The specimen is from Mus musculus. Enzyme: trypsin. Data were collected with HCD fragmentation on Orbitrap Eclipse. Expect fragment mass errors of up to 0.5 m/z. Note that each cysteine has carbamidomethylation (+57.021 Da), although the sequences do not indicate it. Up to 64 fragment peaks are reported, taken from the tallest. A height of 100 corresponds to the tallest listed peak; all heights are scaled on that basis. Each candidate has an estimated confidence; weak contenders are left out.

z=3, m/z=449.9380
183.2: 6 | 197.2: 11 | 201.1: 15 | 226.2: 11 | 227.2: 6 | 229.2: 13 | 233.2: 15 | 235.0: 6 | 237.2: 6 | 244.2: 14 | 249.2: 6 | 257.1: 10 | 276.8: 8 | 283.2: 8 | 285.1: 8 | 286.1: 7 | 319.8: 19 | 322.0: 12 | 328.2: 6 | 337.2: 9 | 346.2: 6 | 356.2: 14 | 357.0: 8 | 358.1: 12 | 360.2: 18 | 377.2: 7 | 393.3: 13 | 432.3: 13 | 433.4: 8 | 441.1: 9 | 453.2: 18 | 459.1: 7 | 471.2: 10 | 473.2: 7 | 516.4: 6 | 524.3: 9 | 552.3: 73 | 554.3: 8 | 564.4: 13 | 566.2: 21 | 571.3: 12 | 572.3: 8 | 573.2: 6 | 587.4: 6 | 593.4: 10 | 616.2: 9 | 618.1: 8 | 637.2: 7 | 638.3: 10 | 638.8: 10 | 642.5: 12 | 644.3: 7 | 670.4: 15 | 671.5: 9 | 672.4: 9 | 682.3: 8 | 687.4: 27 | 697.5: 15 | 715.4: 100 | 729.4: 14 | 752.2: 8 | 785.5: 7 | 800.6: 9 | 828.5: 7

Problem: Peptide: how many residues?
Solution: The peptide is 13 residues long.

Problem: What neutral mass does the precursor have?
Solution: Computed: 1346.792 Da. Method: (m/z − 1.00728) × 3.

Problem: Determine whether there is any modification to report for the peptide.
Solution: Nope.

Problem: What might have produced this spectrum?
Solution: ALTHGIIGDLLPK
Probability: 98%

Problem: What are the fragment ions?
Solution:
ion	m/z
y2-H2O	226.2
y2	244.2
y6^2	322.0
y4-NH3	453.2
b11^2	552.3
b6	593.4
y12^2	638.8
y6	642.5

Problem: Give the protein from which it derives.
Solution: E3 ubiquitin-protein ligase TRIM37 (Trim37, Q6PCX9), residues 811 to 823.

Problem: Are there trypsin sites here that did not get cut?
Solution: None present.

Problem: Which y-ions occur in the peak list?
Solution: y2, y6 and y12.